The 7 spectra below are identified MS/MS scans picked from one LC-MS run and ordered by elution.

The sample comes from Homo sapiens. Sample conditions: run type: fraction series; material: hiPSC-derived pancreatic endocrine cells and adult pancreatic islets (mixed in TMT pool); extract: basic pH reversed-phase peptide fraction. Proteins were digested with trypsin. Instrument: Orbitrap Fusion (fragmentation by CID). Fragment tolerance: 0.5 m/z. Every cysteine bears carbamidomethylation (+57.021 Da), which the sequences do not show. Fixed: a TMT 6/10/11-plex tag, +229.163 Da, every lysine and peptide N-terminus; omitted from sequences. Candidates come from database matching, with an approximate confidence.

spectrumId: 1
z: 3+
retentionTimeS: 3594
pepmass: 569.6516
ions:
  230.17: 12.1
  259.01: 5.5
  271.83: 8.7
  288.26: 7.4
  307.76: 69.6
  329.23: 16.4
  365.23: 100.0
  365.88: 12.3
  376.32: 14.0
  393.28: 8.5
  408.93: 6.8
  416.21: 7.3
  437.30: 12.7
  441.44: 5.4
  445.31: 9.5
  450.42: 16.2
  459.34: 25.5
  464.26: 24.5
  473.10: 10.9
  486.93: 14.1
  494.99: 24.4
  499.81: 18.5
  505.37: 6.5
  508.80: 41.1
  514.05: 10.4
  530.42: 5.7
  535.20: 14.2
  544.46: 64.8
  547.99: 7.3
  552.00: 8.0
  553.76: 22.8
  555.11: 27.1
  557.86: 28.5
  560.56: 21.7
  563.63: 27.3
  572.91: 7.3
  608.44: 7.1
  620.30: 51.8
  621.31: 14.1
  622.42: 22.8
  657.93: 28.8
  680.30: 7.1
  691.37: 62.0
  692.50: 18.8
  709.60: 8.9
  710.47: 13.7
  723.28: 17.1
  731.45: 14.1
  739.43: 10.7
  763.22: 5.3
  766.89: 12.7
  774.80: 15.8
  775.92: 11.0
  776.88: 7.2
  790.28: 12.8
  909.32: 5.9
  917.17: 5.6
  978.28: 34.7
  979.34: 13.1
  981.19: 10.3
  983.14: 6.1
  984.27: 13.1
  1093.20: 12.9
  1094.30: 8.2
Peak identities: 393.28 = y3+ | 464.26 = y4+ | 620.30 = y6+ | 691.37 = y7+ | 790.28 = y8+ | 978.28 = y10+ | 307.76 = b3++ | 365.23 = b4++ | 408.93 = b5++ | 459.34 = b6++ | 508.80 = b7++ | 544.46 = b8++ | 572.91 = b9++ | 622.42 = b10++ | 657.93 = b11++ | 731.45 = b12++ | 766.89 = b13++ | 499.81 = b7-H2O++ | 621.31 = y6+ 13C | 692.50 = y7+ 13C | 979.34 = y10+ 13C
Rank 1: RIDDSTVAGVAFAR (0.99)
Mass error: +0.9 ppm
Bonds covered: 11 of 13
From protein: Brefeldin A-inhibited guanine nucleotide-exchange protein 3 (ARFGEF3, Q5TH69)

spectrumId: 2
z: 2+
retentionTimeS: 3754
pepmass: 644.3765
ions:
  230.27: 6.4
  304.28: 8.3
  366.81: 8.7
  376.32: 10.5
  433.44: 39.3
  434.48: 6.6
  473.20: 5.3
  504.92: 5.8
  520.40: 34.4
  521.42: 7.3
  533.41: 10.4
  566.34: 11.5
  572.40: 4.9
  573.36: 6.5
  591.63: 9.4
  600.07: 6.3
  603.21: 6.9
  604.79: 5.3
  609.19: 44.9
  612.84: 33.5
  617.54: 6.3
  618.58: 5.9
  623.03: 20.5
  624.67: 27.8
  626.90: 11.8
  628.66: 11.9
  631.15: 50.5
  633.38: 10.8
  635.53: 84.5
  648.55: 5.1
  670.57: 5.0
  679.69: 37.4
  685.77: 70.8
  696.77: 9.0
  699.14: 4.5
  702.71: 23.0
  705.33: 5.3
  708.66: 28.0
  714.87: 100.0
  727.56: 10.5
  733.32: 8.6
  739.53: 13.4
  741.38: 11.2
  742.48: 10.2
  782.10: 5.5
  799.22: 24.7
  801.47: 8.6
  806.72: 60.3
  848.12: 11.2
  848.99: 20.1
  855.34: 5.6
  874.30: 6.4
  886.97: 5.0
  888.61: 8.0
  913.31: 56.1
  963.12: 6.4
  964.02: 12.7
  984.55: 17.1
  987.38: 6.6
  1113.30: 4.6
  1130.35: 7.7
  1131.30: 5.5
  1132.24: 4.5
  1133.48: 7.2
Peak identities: 304.28 = y2+ | 433.44 = y3+ | 572.40 = b4+ | 685.77 = b5+ | 984.55 = b8+ | 635.53 = prec-H2O++ | 434.48 = y3+ 13C
Rank 1: ALGTLGLEER (0.99)
Mass error: -1.0 ppm
Bonds covered: 4 of 9
From protein: Acidic amino acid decarboxylase GADL1 (GADL1, Q6ZQY3)

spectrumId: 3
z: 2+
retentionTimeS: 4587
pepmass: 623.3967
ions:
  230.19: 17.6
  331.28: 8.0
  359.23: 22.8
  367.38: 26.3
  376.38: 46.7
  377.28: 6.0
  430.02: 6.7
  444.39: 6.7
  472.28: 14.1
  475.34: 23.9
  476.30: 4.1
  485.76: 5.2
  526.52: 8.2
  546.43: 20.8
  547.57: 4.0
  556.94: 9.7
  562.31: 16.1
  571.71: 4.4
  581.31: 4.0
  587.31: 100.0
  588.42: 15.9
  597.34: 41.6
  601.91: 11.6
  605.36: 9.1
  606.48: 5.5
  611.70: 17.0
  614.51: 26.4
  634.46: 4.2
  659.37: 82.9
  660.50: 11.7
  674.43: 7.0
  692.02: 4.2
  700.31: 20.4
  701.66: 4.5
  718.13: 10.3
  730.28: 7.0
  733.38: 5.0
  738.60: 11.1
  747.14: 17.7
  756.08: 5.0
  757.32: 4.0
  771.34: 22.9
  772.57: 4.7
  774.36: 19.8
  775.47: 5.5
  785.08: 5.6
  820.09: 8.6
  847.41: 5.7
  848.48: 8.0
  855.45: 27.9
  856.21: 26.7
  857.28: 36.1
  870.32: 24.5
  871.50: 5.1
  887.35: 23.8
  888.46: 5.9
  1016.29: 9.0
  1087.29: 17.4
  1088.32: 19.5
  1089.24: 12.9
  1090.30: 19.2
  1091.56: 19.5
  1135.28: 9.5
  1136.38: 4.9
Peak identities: 376.38 = y1+ | 475.34 = y2+ | 546.43 = y3+ | 659.37 = y4+ | 774.36 = y5+ | 887.35 = y6+ | 472.28 = b2+ | 587.31 = b3+ | 700.31 = b4+ | 771.34 = b5+ | 870.32 = b6+ | 331.28 = a1+ | 359.23 = b1+ or y1-NH3+ | 614.51 = prec-H2O++ | 377.28 = y1+ 13C | 476.30 = y2+ 13C | 547.57 = y3+ 13C | 588.42 = b3+ 13C | 660.50 = y4+ 13C | 775.47 = y5+ 13C | 871.50 = b6+ 13C | 888.46 = y6+ 13C
Rank 1: ELDLAVK (0.99)
Mass error: +3.4 ppm
Bonds covered: 6 of 6
From protein: Tetratricopeptide repeat protein 38 (TTC38, Q5R3I4)

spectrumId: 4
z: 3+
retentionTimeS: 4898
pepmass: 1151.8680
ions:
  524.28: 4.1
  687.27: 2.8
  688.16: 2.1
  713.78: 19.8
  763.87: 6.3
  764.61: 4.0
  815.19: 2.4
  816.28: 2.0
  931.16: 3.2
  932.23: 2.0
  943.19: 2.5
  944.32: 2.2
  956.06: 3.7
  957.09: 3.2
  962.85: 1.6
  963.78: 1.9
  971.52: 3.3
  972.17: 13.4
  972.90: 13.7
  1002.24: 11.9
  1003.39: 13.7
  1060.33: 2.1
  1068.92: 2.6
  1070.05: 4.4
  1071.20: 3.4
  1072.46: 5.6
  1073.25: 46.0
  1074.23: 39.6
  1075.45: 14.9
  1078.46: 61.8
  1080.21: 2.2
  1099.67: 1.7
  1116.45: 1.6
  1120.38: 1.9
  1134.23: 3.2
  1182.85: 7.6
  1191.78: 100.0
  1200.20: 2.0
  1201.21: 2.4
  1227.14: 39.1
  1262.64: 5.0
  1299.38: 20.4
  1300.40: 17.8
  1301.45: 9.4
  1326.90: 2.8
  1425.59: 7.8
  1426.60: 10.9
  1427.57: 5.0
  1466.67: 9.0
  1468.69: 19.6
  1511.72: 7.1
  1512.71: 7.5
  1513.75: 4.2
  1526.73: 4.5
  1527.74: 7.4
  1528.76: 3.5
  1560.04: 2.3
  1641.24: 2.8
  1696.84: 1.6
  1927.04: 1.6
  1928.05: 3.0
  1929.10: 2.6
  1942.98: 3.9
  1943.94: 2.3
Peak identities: 687.27 = y4+ | 815.19 = y5+ | 943.19 = y6+ | 1200.20 = y8+ | 1425.59 = y10+ | 713.78 = y10++ | 763.87 = y11++ | 972.17 = y15++ | 1078.46 = y17++ | 931.16 = b6+ | 1002.24 = b7+ | 1073.25 = b8+ | 1299.38 = b10+ | 1191.78 = b20++ | 1068.92 = y17-H2O++ | 1560.04 = y26-H2O++ | 932.23 = b6+ 13C | 1074.23 = b8+ 13C | 1300.40 = b10+ 13C
Rank 1: STEQQQAAPEPDPSTMTPQEQQQYWYR (0.99)
Mass error: +1.1 ppm
Bonds covered: 12 of 26
From protein: YLP motif-containing protein 1 (YLPM1, P49750)

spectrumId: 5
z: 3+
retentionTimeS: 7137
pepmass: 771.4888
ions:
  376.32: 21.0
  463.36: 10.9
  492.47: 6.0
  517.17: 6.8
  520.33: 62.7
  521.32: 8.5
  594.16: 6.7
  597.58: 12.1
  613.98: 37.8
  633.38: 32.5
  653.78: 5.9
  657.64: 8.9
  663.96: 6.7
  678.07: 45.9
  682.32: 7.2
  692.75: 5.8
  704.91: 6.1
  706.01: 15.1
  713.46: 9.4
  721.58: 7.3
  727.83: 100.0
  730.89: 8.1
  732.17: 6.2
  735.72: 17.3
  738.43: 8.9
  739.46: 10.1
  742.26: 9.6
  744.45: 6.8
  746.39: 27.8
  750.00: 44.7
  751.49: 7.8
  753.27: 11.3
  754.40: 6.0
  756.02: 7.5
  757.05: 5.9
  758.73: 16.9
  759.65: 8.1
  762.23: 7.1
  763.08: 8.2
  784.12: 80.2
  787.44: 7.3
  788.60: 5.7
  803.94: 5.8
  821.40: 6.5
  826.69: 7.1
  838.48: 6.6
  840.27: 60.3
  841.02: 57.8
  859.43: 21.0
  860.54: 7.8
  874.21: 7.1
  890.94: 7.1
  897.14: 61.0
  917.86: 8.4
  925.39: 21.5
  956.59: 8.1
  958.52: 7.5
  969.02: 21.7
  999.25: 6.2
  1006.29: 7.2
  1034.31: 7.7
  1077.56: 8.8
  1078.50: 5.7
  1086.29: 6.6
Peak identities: 376.32 = y1+ | 463.36 = y2+ | 520.33 = y3+ | 633.38 = y4+ | 746.39 = y5+ | 859.43 = y6+ | 958.52 = y7+ | 787.44 = b3+ | 492.47 = b5++ | 613.98 = b7++ | 678.07 = b8++ | 727.83 = b9++ | 784.12 = b10++ | 840.27 = b11++ | 897.14 = b12++ | 925.39 = b13++ | 969.02 = b14++ | 706.01 = y11-H2O++ | 521.32 = y3+ 13C | 860.54 = y6+ 13C
Rank 1: TKVPVQDQVLLLGSK (0.99)
Mass error: -0.1 ppm
Bonds covered: 10 of 14
From protein: Ubiquitin D (UBD, O15205)

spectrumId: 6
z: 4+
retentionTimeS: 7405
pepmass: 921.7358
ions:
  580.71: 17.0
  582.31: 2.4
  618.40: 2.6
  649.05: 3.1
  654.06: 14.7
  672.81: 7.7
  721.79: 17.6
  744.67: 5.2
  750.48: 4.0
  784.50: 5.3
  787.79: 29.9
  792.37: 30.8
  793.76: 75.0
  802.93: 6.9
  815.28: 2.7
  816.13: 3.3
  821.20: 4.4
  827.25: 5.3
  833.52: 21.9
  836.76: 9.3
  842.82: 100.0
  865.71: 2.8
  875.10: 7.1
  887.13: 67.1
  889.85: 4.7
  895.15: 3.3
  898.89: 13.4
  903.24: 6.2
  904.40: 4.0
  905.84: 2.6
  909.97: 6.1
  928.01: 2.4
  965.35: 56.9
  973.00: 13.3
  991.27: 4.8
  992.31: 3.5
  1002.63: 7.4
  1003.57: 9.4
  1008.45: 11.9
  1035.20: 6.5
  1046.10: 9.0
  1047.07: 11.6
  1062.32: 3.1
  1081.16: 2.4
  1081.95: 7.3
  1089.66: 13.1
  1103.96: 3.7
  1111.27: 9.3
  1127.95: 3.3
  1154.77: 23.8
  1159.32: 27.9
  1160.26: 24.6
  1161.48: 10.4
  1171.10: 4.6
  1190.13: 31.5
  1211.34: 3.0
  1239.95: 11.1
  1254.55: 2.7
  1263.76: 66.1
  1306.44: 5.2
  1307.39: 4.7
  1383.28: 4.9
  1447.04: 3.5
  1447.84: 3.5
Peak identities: 582.31 = y4+ | 792.37 = y6+ | 654.06 = y11++ | 973.00 = b13++ | 1008.45 = b14++ | 721.79 = b15+++ | 1190.13 = b17++ | 793.76 = b17+++ | 842.82 = b18+++ | 1447.04 = b22++ | 965.35 = b22+++ | 1089.66 = b25+++
Rank 1: EKPLIQHPIDSQVAM[Oxidation]SEFPAAQPLYDER (0.99)
Mass error: +1.9 ppm
Bonds covered: 8 of 27
From protein: Protein diaphanous homolog 2 (DIAPH2, O60879)

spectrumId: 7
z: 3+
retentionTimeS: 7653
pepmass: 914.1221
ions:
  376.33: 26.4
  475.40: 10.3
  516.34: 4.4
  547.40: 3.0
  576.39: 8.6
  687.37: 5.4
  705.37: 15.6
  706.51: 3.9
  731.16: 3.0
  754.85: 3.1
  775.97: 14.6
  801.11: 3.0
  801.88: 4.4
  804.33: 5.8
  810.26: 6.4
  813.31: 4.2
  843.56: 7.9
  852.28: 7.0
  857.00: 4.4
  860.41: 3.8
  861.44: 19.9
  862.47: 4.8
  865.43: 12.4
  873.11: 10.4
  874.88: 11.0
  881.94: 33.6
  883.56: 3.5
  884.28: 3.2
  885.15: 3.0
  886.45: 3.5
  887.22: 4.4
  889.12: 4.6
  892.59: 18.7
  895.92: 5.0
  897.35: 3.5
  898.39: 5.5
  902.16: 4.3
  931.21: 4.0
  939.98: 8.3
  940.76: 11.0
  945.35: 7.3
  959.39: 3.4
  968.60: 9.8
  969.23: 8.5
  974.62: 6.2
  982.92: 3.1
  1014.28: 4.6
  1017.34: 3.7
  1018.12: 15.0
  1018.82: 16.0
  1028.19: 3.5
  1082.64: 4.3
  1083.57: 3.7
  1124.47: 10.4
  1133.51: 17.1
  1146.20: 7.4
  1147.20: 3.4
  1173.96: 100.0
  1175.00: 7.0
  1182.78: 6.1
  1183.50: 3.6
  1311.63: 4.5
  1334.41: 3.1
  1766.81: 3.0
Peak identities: 376.33 = y1+ | 475.40 = y2+ | 576.39 = y3+ | 705.37 = y4+ | 804.33 = y5+ | 861.44 = y6+ | 974.62 = y7+ | 1017.34 = b6+ | 1334.41 = b9+ | 775.97 = b11++ | 1766.81 = b13+ | 940.76 = b14++ | 968.60 = b15++ | 1018.82 = b16++ | 1133.51 = b18++ | 687.37 = y4-H2O+ | 843.56 = y6-H2O+ | 874.88 = b13-H2O++ | 1124.47 = b18-H2O++ | 1173.96 = b19-H2O++ | 860.41 = a5+ | 706.51 = y4+ 13C
Rank 1: IWDEDEESTDTSEIGVETVK (0.99)
Mass error: +2.4 ppm
Bonds covered: 10 of 19
From protein: Armadillo repeat-containing X-linked protein 1 (ARMCX1, Q9P291)